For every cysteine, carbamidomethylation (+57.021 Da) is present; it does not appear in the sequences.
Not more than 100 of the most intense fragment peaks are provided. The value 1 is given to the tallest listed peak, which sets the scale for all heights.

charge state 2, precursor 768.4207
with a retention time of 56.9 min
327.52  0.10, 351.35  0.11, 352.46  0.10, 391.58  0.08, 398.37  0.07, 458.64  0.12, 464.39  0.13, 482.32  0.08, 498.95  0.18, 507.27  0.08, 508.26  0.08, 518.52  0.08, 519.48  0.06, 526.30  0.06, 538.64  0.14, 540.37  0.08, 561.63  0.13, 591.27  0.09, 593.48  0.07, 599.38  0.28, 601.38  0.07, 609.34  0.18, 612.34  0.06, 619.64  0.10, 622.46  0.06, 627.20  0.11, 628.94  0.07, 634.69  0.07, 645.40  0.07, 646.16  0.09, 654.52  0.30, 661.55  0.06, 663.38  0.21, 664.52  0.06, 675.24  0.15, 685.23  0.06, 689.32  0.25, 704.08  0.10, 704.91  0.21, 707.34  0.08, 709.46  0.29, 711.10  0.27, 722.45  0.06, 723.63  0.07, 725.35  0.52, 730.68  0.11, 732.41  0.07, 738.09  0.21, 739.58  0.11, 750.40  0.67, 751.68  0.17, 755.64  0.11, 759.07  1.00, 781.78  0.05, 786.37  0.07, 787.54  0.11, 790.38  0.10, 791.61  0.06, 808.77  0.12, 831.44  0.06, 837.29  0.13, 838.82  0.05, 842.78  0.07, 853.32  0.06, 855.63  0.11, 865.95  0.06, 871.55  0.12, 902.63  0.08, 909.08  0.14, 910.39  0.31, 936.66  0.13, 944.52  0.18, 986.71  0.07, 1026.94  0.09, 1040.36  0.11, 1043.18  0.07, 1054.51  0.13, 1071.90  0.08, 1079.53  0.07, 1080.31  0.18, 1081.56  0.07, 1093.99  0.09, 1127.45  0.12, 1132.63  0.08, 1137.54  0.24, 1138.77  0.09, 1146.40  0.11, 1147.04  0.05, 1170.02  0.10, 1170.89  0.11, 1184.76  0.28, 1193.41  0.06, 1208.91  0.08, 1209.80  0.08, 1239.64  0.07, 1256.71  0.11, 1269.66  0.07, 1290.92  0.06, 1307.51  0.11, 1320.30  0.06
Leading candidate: LNVAEVTQSEIAQK[Label:13C(6)]
Chance of being right: 98%
Molecular formula: C59[13C]6H112N18O24 | Calculated monoisotopic mass: 1534.8298 Da | Precursor error: -1.9 ppm | Bond coverage: 4 of 13 | Protein: Alpha-parvin (Parva, Q9EPC1) | Location: 141-154 | Species: Mus musculus | Order not shown by the fragments: L1-A4, E5-V6, T7-Q8, S9-I11, A12-K14
Peaks accounted for:
ion	m/z
b4	398.37
b6-NH3	609.34
y6-H2O	663.38
y6-H2O isotope	664.52
b7-H2O	709.46
prec-H2O++	759.07
b8	855.63
y8	910.39
b10-NH3	1054.51
b11	1184.76

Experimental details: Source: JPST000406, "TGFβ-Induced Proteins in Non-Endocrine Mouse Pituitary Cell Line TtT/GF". The sample originates from Mus musculus. Conditions of this sample: strain: TtT/GF; material: cultured cells; silac mix: vehicle (light) and TGFβ (heavy); fraction: fraction 4. The peptides come from proteins digested with trypsin. Instrument: LTQ Orbitrap. Fragment masses are of low resolution, good to about 0.5 m/z.